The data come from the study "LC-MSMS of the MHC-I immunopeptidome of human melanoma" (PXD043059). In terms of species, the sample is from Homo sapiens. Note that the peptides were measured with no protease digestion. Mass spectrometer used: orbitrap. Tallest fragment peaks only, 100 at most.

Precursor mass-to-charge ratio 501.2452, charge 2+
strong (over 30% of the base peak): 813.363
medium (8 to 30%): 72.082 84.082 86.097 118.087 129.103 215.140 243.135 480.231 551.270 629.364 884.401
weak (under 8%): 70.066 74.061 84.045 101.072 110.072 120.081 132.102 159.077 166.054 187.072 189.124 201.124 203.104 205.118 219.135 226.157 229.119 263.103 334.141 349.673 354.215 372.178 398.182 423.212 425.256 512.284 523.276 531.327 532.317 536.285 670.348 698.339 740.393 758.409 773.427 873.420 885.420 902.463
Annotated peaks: imm(V) = 72.08; imm(E-18) = 84.05; imm(H) = 110.07; y(1) = 118.09; imm(F) = 120.08; int(DA-28) = 159.08; int(DA) = 187.07; y(2) = 189.12; int(FD) = 263.10; int(AFD) = 334.14; b(6)^2+ = 349.67; b(7)-18^2+ = 398.18; b(3) = 423.21; b(4) = 480.23; a(5) = 523.28; b(5) = 551.27; a(6) = 670.35; b(6) = 698.34; b(7) = 813.36; b(8) = 884.40
What it could be:
  REHGAFDAV (high)
Modifications: none
Backbone bonds with an ion: 6 of 8
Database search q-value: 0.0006
Protein match: C-1-tetrahydrofolate synthase, cytoplasmic (MTHFD1, P11586)
Protein positions: 775-783
Protein's organism: Homo sapiens
Measured neutral mass: 1000.476 Da
Order taken from the database: R1-H3